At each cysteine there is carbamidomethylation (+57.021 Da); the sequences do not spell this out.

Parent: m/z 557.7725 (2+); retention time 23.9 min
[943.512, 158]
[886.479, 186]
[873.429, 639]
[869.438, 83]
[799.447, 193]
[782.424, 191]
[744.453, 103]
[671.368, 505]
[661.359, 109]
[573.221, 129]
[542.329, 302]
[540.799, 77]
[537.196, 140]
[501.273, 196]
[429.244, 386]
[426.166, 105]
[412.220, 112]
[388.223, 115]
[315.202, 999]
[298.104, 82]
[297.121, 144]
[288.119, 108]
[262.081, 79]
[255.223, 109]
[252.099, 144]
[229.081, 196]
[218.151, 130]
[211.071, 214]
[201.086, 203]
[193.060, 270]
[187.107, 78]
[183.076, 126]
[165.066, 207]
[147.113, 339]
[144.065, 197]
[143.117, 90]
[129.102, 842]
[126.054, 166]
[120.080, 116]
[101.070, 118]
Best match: [Acetyl]-EGSQELNPAK (confident, 99%)
Modified residues: acetylation on the N-terminus
Formula: C46H75N13O19
Monoisotopic mass: 1113.5302 Da
Mass error: +0.2 ppm
Intensity explained: 58%
Bond coverage: 7 of 9
Order not shown by the fragments: E1-G2, S3-Q4
Peaks accounted for: 101.070 -> Imm-Q, 129.102 -> y1-18, 144.065 -> a1, 147.113 -> y1, 201.086 -> a2, 211.071 -> b2-18, 218.151 -> y2, 229.081 -> b2, 288.119 -> a3, 298.104 -> b3-18, 315.202 -> y3, 412.220 -> y4-17, 426.166 -> b4-18, 429.244 -> y4, 542.329 -> y5, 573.221 -> b5, 671.368 -> y6, 869.438 -> y8-17

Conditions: Sample source (organism): Homo sapiens. The proteins were cleaved with trypsin. Fragmentation was carried out by HCD.